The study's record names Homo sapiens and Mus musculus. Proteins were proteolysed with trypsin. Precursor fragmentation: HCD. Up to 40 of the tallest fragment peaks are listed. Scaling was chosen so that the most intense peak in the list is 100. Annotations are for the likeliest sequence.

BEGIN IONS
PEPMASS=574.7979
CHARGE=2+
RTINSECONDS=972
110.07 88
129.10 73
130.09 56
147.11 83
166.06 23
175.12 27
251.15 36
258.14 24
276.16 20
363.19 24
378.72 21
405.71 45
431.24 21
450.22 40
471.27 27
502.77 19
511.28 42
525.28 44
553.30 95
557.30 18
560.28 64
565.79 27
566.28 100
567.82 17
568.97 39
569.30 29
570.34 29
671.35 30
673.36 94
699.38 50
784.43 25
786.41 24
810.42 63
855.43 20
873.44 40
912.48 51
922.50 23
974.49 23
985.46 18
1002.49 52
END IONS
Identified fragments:
147.11,y1 +K
276.16,y2 +E
363.19,y3 +S
450.22,y4 +S
471.27,b4
570.34,b5 +V
699.38,b6 +E
786.41,b7 +S
873.44,b8 +S
1002.49,b9 +E
129.10,y1-H2O
130.09,y1-NH3
258.14,y2-H2O
855.43,b8-H2O
985.46,b9-NH3
974.49,a9
565.79,prec-H2O^2+
566.28,prec-NH3^2+
Call: (+43.01)-RATVVESSEK
ID confidence: 50%